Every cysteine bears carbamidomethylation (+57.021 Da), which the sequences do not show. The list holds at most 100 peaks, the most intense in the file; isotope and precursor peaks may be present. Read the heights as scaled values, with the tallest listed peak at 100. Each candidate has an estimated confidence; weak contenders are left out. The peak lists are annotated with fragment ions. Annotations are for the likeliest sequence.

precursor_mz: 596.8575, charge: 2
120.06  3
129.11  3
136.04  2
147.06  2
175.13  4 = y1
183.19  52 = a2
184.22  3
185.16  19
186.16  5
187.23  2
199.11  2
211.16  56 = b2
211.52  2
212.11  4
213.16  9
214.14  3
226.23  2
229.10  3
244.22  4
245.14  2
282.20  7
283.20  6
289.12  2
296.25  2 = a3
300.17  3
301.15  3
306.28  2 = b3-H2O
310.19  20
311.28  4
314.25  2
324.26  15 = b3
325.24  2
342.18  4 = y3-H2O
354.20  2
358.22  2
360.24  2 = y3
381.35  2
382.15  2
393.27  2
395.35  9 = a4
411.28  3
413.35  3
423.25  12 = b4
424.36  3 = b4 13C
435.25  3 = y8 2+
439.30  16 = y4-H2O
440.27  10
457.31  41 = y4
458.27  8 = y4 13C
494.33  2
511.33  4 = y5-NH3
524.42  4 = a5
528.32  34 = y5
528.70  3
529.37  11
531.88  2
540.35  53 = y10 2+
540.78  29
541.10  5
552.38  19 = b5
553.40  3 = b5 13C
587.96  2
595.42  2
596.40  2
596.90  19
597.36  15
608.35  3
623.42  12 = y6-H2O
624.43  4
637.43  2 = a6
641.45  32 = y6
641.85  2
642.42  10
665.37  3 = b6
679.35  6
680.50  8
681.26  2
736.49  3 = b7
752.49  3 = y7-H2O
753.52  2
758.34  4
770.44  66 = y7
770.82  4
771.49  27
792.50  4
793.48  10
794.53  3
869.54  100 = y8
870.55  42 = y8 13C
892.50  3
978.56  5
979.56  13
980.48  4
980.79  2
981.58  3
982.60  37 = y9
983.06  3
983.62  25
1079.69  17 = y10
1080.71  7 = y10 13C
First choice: IPIVELAPGQR
Probability correct: 99%
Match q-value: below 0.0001 | Neutral mass: 1191.700 Da

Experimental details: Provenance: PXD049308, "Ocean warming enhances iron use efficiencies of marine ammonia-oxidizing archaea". Sample source (organism): Nitrosopumilus maritimus SCM1. Conditions of this sample: strain: SCM1; material: whole cells; medium: trace metal clean medium with 1 mM ammonia. The proteins were cleaved with trypsin. The measurements were made on Orbitrap Fusion. Low-resolution MS/MS; allow 0.5 m/z on fragment masses.